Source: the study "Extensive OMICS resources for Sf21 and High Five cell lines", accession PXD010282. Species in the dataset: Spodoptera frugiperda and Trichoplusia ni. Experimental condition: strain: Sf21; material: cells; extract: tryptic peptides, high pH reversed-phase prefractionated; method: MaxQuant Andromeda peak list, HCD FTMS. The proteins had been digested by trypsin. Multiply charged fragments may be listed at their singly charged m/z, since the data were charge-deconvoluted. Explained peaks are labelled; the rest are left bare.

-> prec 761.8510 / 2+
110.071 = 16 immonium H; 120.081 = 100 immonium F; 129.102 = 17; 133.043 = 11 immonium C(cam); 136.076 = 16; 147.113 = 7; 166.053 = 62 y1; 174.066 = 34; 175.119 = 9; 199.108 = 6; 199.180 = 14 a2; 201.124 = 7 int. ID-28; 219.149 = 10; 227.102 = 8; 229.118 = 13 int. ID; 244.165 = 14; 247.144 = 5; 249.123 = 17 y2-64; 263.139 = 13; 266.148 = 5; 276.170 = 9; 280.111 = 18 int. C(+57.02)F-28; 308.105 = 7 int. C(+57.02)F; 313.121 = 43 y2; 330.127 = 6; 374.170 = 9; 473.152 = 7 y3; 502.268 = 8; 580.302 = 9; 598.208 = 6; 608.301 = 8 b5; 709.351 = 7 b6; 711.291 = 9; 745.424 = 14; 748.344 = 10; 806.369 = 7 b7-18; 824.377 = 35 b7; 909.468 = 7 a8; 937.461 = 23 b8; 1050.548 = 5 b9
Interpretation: IIDEHTDILC(+57.02)FM(+15.99) (95%)
Mods: carbamidomethylation on C10 and oxidation on M12
Chemical formula: C66H103N15O22S2
Calculated mass: 1521.6844 Da
Precursor mass error: +2.0 ppm
Explained intensity: 65%
Neutral mass: 1521.687 Da
Cleavage: one end was not made by the enzyme